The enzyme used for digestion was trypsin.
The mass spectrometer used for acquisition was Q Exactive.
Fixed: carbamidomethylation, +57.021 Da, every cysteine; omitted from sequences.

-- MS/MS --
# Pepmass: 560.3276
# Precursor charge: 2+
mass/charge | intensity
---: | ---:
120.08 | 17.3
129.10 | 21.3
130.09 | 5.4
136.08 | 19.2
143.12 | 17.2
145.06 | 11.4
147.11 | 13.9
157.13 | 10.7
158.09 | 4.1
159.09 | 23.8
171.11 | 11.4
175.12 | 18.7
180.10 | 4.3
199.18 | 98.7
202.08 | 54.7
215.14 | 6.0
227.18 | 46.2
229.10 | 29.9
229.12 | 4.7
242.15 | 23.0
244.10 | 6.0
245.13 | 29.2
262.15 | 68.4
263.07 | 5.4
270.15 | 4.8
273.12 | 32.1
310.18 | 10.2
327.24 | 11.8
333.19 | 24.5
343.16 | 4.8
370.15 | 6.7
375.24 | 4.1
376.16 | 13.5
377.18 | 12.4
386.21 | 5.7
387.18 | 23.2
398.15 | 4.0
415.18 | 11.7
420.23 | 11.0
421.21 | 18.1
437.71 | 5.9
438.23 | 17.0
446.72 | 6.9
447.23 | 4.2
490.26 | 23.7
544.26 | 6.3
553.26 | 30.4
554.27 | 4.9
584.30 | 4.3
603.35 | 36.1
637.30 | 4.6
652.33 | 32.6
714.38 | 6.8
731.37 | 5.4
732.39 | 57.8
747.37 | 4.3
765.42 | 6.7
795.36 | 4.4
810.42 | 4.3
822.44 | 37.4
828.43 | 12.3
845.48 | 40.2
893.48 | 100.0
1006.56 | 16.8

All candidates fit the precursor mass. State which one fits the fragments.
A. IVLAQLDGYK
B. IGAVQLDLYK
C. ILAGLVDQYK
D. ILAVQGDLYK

C, ILAGLVDQYK. Compare the matched b and y ions: 3 for A, 5 for B, 11 for C and 7 for D.

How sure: confident, 99%
What each peak is:
  129.10 y1-H2O+
  130.09 y1-NH3+
  136.08 imm(Y)
  147.11 y1+
  199.18 a2+
  227.18 b2+
  242.15 internal LAG
  310.18 y2+
  343.16 internal VDQ
  420.23 y3-H2O+
  421.21 y3-NH3+
  438.23 y3+
  447.23 y8++
  553.26 y4+
  652.33 y5+
  765.42 y6+
  822.44 y7+
  893.48 y8+
  1006.56 y9+